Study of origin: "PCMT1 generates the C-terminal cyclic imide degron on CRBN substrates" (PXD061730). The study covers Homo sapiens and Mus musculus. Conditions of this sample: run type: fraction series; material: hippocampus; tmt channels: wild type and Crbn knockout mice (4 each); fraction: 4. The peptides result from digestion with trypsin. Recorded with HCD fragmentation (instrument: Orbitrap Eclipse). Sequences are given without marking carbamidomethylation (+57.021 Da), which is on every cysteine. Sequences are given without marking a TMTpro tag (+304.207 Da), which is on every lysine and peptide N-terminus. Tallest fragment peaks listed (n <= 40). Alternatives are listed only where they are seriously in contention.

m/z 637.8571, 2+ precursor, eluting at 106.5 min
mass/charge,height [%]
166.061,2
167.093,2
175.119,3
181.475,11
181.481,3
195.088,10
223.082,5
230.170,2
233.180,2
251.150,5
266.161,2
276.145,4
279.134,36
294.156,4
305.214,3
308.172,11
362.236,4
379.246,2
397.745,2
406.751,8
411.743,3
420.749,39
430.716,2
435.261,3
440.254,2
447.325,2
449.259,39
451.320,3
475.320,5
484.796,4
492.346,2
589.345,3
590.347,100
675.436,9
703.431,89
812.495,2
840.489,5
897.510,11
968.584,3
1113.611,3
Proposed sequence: GIDIHGVPY
ID confidence: 99%
Alternative assignments: none close
Modifications: only the fixed ones; Chemical formula: C53[13C]7H92N12[15N]2O16; Theoretical neutral mass: 1273.6991 Da; Precursor mass error: +0.4 ppm; Explained intensity: 85%; Backbone bonds with an ion: 7 of 8; Cleavage: one end was not made by the enzyme
Fragment assignments: 590.347 = b3, 703.431 = b4, 449.259 = b6++, 420.749 = b5++, 279.134 = y2, 897.510 = b6, 308.172 = IHG internal, 195.088 = HG internal, 675.436 = a4, 251.150 = IH internal, 840.489 = b5, 475.320 = b2, 294.156 = HGV internal, 362.236 = b1, 411.743 = b5-H2O++, 305.214 = tag ion, 440.254 = b6-H2O++, 812.495 = a5, 447.325 = a2, 167.093 = HG-CO internal